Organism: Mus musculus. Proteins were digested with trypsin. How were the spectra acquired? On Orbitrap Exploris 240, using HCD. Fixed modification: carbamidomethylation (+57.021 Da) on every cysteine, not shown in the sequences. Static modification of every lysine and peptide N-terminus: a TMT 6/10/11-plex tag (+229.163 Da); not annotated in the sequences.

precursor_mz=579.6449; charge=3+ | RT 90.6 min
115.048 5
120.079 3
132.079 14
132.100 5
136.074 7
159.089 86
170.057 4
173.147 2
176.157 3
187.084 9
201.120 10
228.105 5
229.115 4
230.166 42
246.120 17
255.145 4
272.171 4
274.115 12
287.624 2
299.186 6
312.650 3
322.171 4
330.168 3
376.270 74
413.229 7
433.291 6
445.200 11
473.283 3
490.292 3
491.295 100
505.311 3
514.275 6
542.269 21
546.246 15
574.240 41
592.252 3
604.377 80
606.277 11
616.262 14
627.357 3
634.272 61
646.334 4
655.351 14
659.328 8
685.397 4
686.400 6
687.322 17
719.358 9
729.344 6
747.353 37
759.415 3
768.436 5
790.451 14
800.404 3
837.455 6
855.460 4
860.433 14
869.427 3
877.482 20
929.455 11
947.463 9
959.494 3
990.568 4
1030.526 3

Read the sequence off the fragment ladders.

Precursor record: m/z 579.6449 | charge 3+ | neutral mass 1735.913 Da.

y ions, from the C-terminus, starting at water plus a proton (19.018):
y1 376.270: +357.252 = K(+229.16)
y2 491.295: +115.025 = D
y3 604.377: +113.082 = L/I
y4 790.451: +186.074 = W
y5 877.482: +87.031 = S
y6 990.568: +113.086 = L/I
Subtracting the last y ion from MH+: 746.35 = a stretch of undetermined residues

The b ions, taken from the N-terminus, build up from a proton (1.007):
b? 634.272: +633.265 = a stretch of undetermined residues
b? 747.353: +113.081 = L/I
b? 860.433: +113.080 = L/I
b? 947.463: +87.030 = S

Putting the steps together: <gap 633.265>LLSWLDK. This is not a full sequence. L = Leu or Ile.

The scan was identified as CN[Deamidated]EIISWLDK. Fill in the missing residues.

The gap of 633.265 is [TMT6plex]-C[Carbamidomethyl]N[Deamidated]E, calculated 633.263.
Total: 1735.922 Da calculated, 1735.913 Da from the precursor.

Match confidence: 90%
Assignments: y(1) 376.270, y(2) 491.295, y(3) 604.377, y(4) 790.451, y(5) 877.482, y(6) 990.568, b(3) 634.272, b(4) 747.353, b(5) 860.433, b(6) 947.463, y(2)-H2O 473.283, b(3)-H2O 616.262, b(4)-H2O 729.344, b(6)-H2O 929.455, a(3) 606.277, internal IS 201.120, internal LD 229.115, internal SW-CO 246.120, internal SW 274.115, immonium W 159.089, tag ion 230.166